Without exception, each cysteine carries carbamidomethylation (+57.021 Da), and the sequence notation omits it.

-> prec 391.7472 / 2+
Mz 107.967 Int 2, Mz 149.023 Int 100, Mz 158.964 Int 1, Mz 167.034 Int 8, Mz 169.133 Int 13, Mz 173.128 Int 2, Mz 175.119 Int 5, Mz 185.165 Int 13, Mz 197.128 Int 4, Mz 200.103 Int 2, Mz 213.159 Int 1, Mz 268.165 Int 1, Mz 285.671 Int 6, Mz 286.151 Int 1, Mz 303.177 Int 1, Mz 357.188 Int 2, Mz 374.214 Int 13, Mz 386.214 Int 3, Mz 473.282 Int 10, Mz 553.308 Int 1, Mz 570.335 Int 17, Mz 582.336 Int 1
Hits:
1) VIPVAQR: 0.99
Mods: none
Molecular formula: C35H63N11O9
Calculated monoisotopic mass: 781.4810 Da
Error: -1.5 ppm
Share of listed intensity explained: 35%
Bond coverage: 5 of 6
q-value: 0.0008
Protein: Osteopontin (Spp1, P08721)
Taxon: Rattus norvegicus
Neutral mass: 781.480 Da
What each peak is:
  175.119 y1+
  185.165 a2+
  213.159 b2+
  268.165 internal PVA
  285.671 y5++
  286.151 y2-NH3+
  303.177 y2+
  357.188 y3-NH3+
  374.214 y3+
  473.282 y4+
  553.308 y5-NH3+
  570.335 y5+

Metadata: The sample derives from Rattus norvegicus. The sample: method: nanoLC-MS/MS, data-dependent acquisition, label-free. The proteins underwent trypsin digestion.